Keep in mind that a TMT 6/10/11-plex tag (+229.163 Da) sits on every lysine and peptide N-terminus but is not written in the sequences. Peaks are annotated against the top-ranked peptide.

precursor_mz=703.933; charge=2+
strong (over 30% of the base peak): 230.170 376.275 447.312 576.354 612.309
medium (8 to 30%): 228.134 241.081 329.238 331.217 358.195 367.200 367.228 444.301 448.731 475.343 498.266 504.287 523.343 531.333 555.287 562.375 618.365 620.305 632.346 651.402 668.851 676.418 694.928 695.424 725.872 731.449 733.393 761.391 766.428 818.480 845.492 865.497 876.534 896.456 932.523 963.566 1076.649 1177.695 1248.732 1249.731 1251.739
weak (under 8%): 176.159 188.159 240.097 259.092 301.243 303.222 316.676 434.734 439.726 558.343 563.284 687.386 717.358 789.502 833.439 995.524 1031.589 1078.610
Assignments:
y1	376.275
y2	475.343
y3	562.375
y4	676.418
y5	789.502
y6	876.534
y7	963.566
y8	1076.649
b1	331.217
b2	444.301
b3	531.333
b4	618.365
b5	731.449
b6	845.492
b7	932.523
b8	1031.589
a1	303.222
prec-18^2	694.928
prec-17^2	695.424
intact tag	230.170
Candidate: TLSSLNSVK
Chance of being right: 0.99
Runners-up: none in contention
Modified residues: only the fixed ones; Elemental formula: C56[13C]8H113N13[15N]2O19; Cleavages seen: 8 of 8; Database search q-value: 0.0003; Protein match: Dual E2 ubiquitin-conjugating enzyme/E3 ubiquitin-protein ligase BIRC6 (Bruce, A0A0B4KG50); Location: 1705-1713; Organism: Drosophila melanogaster; Stretches of unproven order: none

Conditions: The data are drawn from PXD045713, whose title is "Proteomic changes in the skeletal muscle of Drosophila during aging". Organism: Drosophila melanogaster. The sample: run type: fraction series; strain: w1118; material: thorax (skeletal muscle), male; mixed conditions: age 1 week and 8 weeks; fraction: 4. Digestion was done with trypsin. How were the spectra acquired? On Orbitrap Fusion, using HCD.